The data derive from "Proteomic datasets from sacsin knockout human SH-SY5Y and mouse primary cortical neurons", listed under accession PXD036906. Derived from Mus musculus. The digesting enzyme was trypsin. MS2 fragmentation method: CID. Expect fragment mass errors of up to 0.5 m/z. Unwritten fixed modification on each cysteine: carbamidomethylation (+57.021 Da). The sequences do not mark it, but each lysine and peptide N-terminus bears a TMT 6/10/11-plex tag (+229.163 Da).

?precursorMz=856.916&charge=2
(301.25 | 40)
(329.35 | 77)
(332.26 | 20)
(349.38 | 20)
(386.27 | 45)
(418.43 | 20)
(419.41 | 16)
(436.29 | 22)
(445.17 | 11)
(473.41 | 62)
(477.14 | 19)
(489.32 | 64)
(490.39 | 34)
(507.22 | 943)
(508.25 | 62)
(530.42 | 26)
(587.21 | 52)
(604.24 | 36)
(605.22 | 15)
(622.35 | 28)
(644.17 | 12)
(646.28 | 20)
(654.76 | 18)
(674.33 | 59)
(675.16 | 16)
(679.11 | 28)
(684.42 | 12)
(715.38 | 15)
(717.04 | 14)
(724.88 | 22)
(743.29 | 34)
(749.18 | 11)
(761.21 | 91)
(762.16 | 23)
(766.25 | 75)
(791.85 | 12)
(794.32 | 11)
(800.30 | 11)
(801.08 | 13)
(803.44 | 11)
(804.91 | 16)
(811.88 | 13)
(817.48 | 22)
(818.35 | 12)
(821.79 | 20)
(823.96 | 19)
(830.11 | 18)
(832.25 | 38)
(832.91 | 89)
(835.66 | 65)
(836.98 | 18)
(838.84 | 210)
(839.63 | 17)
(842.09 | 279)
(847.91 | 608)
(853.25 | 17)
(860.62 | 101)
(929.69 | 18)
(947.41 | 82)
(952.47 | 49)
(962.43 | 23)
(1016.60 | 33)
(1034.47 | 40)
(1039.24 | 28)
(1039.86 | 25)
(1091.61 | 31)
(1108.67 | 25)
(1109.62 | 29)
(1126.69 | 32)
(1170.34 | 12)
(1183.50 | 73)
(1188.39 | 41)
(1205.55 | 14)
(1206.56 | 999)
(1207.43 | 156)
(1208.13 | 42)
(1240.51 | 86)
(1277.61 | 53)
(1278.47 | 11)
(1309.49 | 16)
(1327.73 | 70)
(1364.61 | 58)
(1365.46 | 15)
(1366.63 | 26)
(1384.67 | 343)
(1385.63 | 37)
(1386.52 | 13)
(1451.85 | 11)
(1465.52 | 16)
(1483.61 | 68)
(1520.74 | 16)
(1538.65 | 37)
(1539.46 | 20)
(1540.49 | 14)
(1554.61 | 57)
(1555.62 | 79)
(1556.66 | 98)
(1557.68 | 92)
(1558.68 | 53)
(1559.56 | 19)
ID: VGSGGSSVSSGDASSSR
How sure: very strong, 99%
Mods: only the fixed ones
Formula: C63[13C]4H114N21[15N]O30
Monoisotopic mass: 1711.8176 Da
Share of listed intensity explained: 70%
Source protein: E3 ubiquitin-protein ligase TRIM41 (Trim41, Q5NCC3)
Position in protein: 513-529
Residues the ladder does not order: none
Explained peaks: 436.29 -> y4, 507.22 -> y5, 622.35 -> y6, 679.11 -> y7, 766.25 -> y8, 952.47 -> y10, 1183.50 -> y13, 1240.51 -> y14, 1327.73 -> y15, 1384.67 -> y16, 329.35 -> b1, 386.27 -> b2, 473.41 -> b3, 530.42 -> b4, 587.21 -> b5, 674.33 -> b6, 761.21 -> b7, 860.62 -> b8, 947.41 -> b9, 1034.47 -> b10, 1091.61 -> b11, 1206.56 -> b12, 1277.61 -> b13, 1364.61 -> b14, 1538.65 -> b16, 332.26 -> y3-NH3, 489.32 -> y5-H2O, 604.24 -> y6-H2O, 1366.63 -> y16-H2O, 743.29 -> b7-H2O, 1016.60 -> b10-H2O, 301.25 -> a1, 646.28 -> a6, 847.91 -> p-H2O 2+, 508.25 -> y5 isotope, 675.16 -> b6 isotope, 762.16 -> b7 isotope, 1207.43 -> b12 isotope, 1278.47 -> b13 isotope, 1365.46 -> b14 isotope, 1385.63 -> y16 isotope, 1539.46 -> b16 isotope